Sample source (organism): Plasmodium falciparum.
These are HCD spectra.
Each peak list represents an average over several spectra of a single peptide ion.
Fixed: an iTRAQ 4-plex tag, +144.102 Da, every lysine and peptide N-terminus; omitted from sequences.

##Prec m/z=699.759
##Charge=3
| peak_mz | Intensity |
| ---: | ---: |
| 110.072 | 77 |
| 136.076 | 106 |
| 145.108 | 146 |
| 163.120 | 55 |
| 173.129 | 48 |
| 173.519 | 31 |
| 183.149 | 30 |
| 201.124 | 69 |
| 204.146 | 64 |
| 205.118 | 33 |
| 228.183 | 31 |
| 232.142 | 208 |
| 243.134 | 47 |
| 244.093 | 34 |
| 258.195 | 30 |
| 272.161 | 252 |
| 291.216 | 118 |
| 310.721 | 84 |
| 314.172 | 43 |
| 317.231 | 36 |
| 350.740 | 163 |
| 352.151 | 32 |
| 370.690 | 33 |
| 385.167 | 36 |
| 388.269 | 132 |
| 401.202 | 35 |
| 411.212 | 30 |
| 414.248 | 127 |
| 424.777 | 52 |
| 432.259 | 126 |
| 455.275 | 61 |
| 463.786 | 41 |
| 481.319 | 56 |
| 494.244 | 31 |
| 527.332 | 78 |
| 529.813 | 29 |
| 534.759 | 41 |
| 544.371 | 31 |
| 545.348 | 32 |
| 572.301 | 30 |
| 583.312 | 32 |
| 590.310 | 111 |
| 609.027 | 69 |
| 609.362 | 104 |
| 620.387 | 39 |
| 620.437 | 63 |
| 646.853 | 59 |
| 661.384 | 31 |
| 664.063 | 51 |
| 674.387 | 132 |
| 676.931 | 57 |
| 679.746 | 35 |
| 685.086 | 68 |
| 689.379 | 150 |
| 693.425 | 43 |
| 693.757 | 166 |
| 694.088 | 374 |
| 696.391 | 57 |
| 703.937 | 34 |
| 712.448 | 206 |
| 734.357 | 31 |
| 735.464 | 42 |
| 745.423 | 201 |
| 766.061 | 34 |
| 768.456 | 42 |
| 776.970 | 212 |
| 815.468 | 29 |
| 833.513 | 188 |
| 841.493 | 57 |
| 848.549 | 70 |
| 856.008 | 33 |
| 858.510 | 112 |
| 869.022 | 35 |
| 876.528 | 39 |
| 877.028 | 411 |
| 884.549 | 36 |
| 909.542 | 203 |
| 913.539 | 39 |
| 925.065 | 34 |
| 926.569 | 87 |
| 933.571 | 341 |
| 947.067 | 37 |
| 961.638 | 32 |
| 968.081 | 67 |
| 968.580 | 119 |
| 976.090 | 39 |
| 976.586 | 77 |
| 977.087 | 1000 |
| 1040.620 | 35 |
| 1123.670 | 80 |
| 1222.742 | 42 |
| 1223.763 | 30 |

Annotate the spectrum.
291.22 (y1), 388.27 (y2), 544.37 (y3), 350.74 (y4(2+)), 926.57 (y6), 463.79 (y6(2+)), 620.39 (y9(2+)), 676.93 (y10(2+)), 712.45 (y11(2+)), 776.97 (y12(2+)), 833.51 (y13(2+)), 877.03 (y14(2+)), 933.57 (y15(2+)), 232.14 (b1), 432.26 (b3), 545.35 (b4), 674.39 (b5), 745.42 (b6), 858.51 (b7), 909.54 (y6-17), 455.28 (y6-17(2+)), 1123.67 (y8-17), 1222.74 (y9-17), 703.94 (y11-17(2+)), 925.07 (y15-17(2+)), 414.25 (b3-18), 527.33 (b4-18), 1040.62 (b9-18), 768.46 (b13-18(2+)), 204.15 (a1), 317.23 (a2), 693.76 (precursor-18(3+)), 694.09 (precursor-17(3+)), 173.13 (LS-28 internal), 201.12 (LS internal), 243.13 (IE internal), 314.17 (IEA internal), 401.20 (SIEA internal), 145.11 (intact tag), 1223.76 (y9-17 iso1)

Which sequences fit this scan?
1) SLSIEALVTIPERRPK	high, 99%

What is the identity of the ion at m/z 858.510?
mz=858.510; ion=b7; description=the first 7 residues (SLSIEAL), charge 1+

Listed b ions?
b1, b3, b4, b5, b6 and b7.